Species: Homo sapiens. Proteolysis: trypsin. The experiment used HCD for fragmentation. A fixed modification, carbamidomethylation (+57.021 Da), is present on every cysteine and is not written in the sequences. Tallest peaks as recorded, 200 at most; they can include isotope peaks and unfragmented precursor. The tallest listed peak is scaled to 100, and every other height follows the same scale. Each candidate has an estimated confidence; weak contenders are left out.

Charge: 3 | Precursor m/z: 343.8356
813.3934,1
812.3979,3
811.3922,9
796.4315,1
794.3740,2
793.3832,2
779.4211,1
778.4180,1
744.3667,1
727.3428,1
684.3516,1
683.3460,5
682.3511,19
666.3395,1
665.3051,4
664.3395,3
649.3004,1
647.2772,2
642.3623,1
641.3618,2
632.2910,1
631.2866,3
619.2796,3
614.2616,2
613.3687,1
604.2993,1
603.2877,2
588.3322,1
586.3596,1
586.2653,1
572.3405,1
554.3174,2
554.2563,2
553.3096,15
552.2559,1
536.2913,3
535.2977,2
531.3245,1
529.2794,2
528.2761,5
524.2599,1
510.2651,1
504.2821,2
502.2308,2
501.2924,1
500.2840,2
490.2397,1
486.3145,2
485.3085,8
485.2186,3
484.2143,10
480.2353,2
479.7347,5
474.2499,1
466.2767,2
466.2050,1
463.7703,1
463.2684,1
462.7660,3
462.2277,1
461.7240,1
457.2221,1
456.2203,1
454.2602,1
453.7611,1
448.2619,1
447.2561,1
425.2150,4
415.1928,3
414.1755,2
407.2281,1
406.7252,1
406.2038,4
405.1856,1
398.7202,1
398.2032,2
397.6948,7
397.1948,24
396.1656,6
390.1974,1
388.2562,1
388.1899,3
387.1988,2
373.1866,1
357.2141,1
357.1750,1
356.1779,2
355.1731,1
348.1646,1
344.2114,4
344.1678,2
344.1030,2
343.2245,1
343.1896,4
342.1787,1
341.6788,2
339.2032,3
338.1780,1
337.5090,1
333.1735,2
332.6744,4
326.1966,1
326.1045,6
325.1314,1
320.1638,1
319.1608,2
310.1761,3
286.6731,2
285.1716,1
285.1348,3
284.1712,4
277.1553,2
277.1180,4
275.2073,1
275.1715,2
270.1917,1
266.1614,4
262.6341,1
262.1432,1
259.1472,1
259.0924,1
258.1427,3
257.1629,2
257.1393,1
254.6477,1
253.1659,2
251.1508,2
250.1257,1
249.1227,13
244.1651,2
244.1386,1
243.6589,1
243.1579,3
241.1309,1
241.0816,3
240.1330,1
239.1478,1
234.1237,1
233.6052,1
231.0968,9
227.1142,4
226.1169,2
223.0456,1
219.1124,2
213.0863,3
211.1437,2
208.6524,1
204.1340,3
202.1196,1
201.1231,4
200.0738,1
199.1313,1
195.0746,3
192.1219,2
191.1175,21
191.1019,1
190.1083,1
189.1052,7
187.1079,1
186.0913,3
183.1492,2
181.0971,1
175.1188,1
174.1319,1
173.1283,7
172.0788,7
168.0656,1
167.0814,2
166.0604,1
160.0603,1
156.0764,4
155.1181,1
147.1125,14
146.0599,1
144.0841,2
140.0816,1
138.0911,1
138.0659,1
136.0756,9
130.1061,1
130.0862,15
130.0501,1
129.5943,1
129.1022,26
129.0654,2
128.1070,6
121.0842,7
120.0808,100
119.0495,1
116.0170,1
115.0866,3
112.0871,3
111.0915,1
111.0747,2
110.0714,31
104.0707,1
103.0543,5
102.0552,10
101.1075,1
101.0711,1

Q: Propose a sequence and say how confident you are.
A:
* AFEESRYK | 90%

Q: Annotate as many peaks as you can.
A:
y1	147.1125
y2	310.1761
y3	466.2767
y4	553.3096
y4++	277.1553
y5	682.3511
y5++	341.6788
y6	811.3922
y6++	406.2038
y7++	479.7347
b2	219.1124
y1-H2O	129.1022
y1-NH3	130.0862
y4-H2O	535.2977
y5-H2O	664.3395
y5-H2O++	332.6744
y6-H2O	793.3832
y6-NH3	794.3740
y6-H2O++	397.1948
a2	191.1175
internal EE-CO	231.0968
internal EE-H2O	241.0816
internal SR	244.1386
internal FE-CO	249.1227
internal EE	259.0924
internal FE	277.1180
imm(K)	101.1075
imm(E)	102.0552
imm(R-NH3)	112.0871
imm(F)	120.0808
imm(Y)	136.0756
imm(F) 13C	121.0842
a2 13C	192.1219
internal FE-CO 13C	250.1257
y5-H2O++ 13C	333.1735
y5++ 13C	342.1787
y6-H2O++ 13C	397.6948
y7++ 13C	480.2353
y4 13C	554.3174
y6 13C	812.3979

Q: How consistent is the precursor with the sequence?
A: m/z calculated: 343.8382. Resulting error: -7.5 ppm.

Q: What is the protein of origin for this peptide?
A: Metalloreductase STEAP3 (STEAP3, Q658P3), residues 418 to 425.

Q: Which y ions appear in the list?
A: y1, y2, y3, y4, y5, y6 and y7.